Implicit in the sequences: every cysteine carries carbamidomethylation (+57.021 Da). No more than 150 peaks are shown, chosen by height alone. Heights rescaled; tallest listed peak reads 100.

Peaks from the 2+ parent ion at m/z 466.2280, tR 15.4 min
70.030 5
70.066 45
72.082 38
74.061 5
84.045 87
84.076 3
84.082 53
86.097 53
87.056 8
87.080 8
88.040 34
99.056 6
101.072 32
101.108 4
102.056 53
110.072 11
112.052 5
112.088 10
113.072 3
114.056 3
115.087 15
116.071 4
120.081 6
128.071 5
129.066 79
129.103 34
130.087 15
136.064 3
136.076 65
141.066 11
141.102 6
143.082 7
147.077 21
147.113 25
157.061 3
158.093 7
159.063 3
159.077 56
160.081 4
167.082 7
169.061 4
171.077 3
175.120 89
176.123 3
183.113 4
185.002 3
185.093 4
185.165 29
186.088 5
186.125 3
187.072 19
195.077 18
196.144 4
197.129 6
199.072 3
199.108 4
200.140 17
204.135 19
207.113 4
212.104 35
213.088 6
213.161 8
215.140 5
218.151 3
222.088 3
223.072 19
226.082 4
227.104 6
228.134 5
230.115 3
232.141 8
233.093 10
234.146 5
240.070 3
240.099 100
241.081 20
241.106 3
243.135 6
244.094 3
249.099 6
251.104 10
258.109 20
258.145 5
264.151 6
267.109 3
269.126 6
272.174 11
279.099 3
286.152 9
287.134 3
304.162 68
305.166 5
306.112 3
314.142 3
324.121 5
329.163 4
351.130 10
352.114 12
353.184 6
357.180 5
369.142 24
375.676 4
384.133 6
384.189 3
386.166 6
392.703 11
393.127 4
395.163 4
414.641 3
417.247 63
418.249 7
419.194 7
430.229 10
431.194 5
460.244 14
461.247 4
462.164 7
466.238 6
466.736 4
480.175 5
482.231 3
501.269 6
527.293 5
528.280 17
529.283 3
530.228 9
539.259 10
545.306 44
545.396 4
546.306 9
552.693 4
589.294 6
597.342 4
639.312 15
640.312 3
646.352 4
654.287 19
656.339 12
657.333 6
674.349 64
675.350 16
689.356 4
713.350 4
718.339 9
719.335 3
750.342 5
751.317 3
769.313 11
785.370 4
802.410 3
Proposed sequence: EQEQLER (confidence 0.98)
Theoretical neutral mass: 930.4407 Da
Explained intensity: 42%
Bond coverage: 6 of 6
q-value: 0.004
Order taken from the database: none
Assignments:
84.045 immonium E-H2O
86.097 immonium L/I
101.072 immonium Q
102.056 a1
112.088 immonium R-NH3
158.093 y1-NH3
175.120 y1
176.123 y1 iso1
230.115 a2
240.099 b2-H2O
241.081 b2-NH3
258.109 b2
264.151 y4-H2O(2+)
286.152 y2-H2O
287.134 y2-NH3
304.162 y2
305.166 y2 iso1
329.163 y5-NH3(2+)
369.142 b3-H2O
386.166 QEQ internal
392.703 y6-H2O(2+)
417.247 y3
418.249 y3 iso1
527.293 y4-H2O
528.280 y4-NH3
529.283 y4-NH3 iso1
545.306 y4
546.306 y4 iso1
656.339 y5-H2O
674.349 y5
675.350 y5 iso1
802.410 y6

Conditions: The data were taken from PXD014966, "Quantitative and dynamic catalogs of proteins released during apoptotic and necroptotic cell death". Biological source: Homo sapiens. Conditions of this sample: time: 7 h; method: label-free. Proteolysis: trypsin. Ion dissociation was performed by HCD.